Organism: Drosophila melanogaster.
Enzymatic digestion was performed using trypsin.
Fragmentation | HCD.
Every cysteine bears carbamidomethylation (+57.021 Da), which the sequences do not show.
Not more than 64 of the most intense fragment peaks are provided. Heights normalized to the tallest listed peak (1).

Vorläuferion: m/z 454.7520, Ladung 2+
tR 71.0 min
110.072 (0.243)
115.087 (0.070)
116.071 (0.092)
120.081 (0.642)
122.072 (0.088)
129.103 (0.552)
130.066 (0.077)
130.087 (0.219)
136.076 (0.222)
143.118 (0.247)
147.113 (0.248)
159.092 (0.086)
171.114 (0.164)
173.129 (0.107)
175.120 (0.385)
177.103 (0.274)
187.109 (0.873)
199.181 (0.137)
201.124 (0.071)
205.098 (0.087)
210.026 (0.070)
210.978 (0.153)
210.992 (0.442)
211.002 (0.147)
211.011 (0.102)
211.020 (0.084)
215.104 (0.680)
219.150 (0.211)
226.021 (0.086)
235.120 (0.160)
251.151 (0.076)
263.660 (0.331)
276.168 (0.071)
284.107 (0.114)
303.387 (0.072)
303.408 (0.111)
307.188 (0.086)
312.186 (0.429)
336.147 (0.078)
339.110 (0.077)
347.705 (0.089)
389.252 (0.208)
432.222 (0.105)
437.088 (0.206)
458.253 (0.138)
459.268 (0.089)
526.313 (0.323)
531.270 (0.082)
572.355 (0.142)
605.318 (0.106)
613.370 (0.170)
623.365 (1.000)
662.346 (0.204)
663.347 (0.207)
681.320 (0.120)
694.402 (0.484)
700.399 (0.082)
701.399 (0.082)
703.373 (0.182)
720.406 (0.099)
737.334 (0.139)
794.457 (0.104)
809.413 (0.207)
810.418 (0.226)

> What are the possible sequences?
DVAPHLTR (firm)

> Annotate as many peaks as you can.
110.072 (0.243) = immonium H
115.087 (0.070) = ?
116.071 (0.092) = ?
120.081 (0.642) = ?
122.072 (0.088) = ?
129.103 (0.552) = ?
130.066 (0.077) = ?
130.087 (0.219) = ?
136.076 (0.222) = ?
143.118 (0.247) = ?
147.113 (0.248) = ?
159.092 (0.086) = ?
171.114 (0.164) = ?
173.129 (0.107) = ?
175.120 (0.385) = y1
177.103 (0.274) = ?
187.109 (0.873) = a2
199.181 (0.137) = ?
201.124 (0.071) = ?
205.098 (0.087) = ?
210.026 (0.070) = ?
210.978 (0.153) = ?
210.992 (0.442) = ?
211.002 (0.147) = ?
211.011 (0.102) = ?
211.020 (0.084) = ?
215.104 (0.680) = b2
219.150 (0.211) = ?
226.021 (0.086) = ?
235.120 (0.160) = ?
251.151 (0.076) = ?
263.660 (0.331) = y4(2+)
276.168 (0.071) = y2
284.107 (0.114) = ?
303.387 (0.072) = ?
303.408 (0.111) = ?
307.188 (0.086) = ?
312.186 (0.429) = y5(2+)
336.147 (0.078) = ?
339.110 (0.077) = ?
347.705 (0.089) = y6(2+)
389.252 (0.208) = y3
432.222 (0.105) = ?
437.088 (0.206) = ?
458.253 (0.138) = ?
459.268 (0.089) = ?
526.313 (0.323) = y4
531.270 (0.082) = ?
572.355 (0.142) = ?
605.318 (0.106) = ?
613.370 (0.170) = ?
623.365 (1.000) = y5
662.346 (0.204) = ?
663.347 (0.207) = ?
681.320 (0.120) = ?
694.402 (0.484) = y6
700.399 (0.082) = ?
701.399 (0.082) = ?
703.373 (0.182) = ?
720.406 (0.099) = ?
737.334 (0.139) = ?
794.457 (0.104) = ?
809.413 (0.207) = ?
810.418 (0.226) = ?

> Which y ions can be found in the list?
y1, y2, y3, y4, y5 and y6.

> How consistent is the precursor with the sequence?
Since the calculated m/z is 454.7511, the error works out to +2.1 ppm.

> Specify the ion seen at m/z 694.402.
The ion y6 accounts for m/z 694.402: the last 6 residues (APHLTR), charge 1+.